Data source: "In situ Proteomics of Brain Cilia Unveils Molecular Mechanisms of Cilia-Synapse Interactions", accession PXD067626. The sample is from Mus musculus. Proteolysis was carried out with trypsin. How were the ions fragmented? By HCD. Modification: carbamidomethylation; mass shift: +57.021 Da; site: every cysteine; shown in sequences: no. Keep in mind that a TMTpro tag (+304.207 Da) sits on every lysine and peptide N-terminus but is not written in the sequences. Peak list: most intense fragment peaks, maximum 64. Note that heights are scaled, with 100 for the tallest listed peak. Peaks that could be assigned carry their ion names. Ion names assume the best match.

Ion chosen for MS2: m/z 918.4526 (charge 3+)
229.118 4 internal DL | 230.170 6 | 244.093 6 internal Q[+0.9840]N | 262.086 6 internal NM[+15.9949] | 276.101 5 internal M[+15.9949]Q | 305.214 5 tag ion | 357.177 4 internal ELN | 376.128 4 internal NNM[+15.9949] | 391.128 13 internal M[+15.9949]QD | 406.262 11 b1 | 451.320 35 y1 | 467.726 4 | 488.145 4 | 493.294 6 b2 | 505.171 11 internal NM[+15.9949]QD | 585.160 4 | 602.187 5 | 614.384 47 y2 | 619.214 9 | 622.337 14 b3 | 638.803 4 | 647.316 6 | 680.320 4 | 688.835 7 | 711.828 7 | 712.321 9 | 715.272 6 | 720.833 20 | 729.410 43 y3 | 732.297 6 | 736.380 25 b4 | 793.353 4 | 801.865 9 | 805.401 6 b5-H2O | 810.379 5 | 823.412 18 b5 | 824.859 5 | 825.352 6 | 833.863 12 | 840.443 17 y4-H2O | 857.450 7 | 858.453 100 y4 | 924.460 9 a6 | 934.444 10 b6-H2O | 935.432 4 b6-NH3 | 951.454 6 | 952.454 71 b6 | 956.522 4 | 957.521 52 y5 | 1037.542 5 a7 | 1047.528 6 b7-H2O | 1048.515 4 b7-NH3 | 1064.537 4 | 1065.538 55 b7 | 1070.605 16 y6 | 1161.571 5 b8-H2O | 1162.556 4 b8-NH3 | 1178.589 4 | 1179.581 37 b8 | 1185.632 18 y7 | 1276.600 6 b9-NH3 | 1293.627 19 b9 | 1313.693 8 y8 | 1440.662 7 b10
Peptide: TSQ[+0.9840]NSELNNM[+15.9949]QDLVEDYK (good) or TSQN[+0.9840]SELNNM[+15.9949]QDLVEDYK (speculative)
Localization is not certain.
Mods: deamidation on Q3 and oxidation on M10
Molecular formula: C103[13C]14H187N25[15N]4O44S
Theoretical neutral mass: 2752.3359 Da
Precursor error: +0.0 ppm
Cleavages seen: 17 of 17
Protein: Keratin, type II cytoskeletal 2 epidermal (KRT2, P35908)
Organism: Homo sapiens
Neutral mass: 2752.336 Da
Residues the ladder does not order: none